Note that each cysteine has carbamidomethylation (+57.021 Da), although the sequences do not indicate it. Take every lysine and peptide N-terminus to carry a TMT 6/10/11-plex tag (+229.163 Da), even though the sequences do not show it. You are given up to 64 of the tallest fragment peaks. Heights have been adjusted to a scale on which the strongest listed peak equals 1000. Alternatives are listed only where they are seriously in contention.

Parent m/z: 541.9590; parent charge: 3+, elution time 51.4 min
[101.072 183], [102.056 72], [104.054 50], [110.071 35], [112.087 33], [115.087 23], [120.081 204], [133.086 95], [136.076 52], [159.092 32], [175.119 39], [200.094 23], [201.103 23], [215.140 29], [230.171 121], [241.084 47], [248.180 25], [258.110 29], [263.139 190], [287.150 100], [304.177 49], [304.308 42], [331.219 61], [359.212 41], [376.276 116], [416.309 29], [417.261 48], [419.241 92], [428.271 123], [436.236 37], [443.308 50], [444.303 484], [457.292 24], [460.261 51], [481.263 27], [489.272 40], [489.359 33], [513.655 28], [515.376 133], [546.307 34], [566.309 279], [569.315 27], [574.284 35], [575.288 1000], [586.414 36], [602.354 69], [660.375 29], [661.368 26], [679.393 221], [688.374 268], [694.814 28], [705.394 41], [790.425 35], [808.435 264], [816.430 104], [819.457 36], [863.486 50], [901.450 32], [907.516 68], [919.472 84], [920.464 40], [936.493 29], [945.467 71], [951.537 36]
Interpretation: ETDLQELFRPF
P(correct): 99%
Alternatives: nothing close
Formula: C72[13C]4H115N16[15N]O22
Monoisotopic mass: 1622.8507 Da
Mass error: +2.7 ppm
Protein match: Eukaryotic translation initiation factor 3 subunit G (Eif3g, Q5RK09)
Location: 252-262
Observed mass: 1622.855 Da
Order not shown by the fragments: P10-F11
Identified fragments: 101.072 immonium Q; 102.056 immonium E; 112.087 immonium R-NH3; 120.081 immonium F; 230.171 intact tag; 258.110 int QE; 263.139 y2; 304.177 int FR; 331.219 a1; 359.212 b1; 417.261 int LFR; 419.241 y3; 460.261 b2; 546.307 int ELFR; 566.309 y4; 575.288 b3; 660.375 a4; 679.393 y5; 688.374 b4; 790.425 y6-H2O; 808.435 y6; 816.430 b5; 919.472 y7-NH3; 936.493 y7; 945.467 b6

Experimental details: The sample was taken from Rattus norvegicus. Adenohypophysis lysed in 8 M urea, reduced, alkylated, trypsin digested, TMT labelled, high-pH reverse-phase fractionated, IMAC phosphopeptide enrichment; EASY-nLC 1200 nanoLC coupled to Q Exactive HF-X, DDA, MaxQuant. Conditions of this sample: material: adenohypophysis; multiplexed conditions: negative control and GnRH (gonadorelin) treated. For digestion, trypsin was used. Spectra were acquired by HCD fragmentation.